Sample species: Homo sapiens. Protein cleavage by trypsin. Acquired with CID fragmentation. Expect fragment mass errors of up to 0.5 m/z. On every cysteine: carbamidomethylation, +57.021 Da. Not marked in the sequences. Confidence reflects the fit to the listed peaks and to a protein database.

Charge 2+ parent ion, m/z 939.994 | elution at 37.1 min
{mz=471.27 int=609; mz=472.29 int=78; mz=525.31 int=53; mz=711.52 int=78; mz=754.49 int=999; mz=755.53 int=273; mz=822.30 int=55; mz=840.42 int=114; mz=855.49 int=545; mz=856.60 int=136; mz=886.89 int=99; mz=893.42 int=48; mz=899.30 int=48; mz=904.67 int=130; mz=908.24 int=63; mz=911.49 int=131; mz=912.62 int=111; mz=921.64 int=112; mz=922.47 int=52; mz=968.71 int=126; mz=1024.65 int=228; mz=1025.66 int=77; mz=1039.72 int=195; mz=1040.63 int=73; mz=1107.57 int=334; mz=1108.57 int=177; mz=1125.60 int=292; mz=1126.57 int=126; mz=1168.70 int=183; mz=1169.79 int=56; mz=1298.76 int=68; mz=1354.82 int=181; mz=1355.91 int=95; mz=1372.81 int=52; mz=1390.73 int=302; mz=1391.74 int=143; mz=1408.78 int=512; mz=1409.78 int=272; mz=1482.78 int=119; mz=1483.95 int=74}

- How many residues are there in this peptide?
  19 residues in total.

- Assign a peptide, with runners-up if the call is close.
  APVEGAGEEALTPSVPINK
Certainty: 99%

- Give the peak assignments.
  471.27 -> y(4) | 472.29 -> y(4) isotope | 525.31 -> b(6) | 711.52 -> b(8) | 754.49 -> y(7) | 755.53 -> y(7) isotope | 822.30 -> b(9)-H2O | 840.42 -> b(9) | 855.49 -> y(8) | 856.60 -> y(8) isotope | 893.42 -> b(10)-H2O | 904.67 -> y(18)^2 | 911.49 -> b(10) | 968.71 -> y(9) | 1024.65 -> b(11) | 1025.66 -> b(11) isotope | 1039.72 -> y(10) | 1040.63 -> y(10) isotope | 1107.57 -> b(12)-H2O | 1108.57 -> b(12)-H2O isotope | 1125.60 -> b(12) | 1126.57 -> b(12) isotope | 1168.70 -> y(11) | 1169.79 -> y(11) isotope | 1354.82 -> y(13) | 1355.91 -> y(13) isotope | 1390.73 -> b(15)-H2O | 1391.74 -> b(15)-H2O isotope | 1408.78 -> b(15) | 1409.78 -> b(15) isotope | 1482.78 -> y(15) | 1483.95 -> y(15) isotope

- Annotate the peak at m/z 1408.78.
  The peak at m/z 1408.78 comes from b(15), that is, the first 15 residues (APVEGAGEEALTPSV), charge 1+.

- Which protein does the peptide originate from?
  DNA topoisomerase 2-beta (TOP2B, Q02880), residues 1281 to 1299.

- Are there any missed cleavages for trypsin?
  Zero.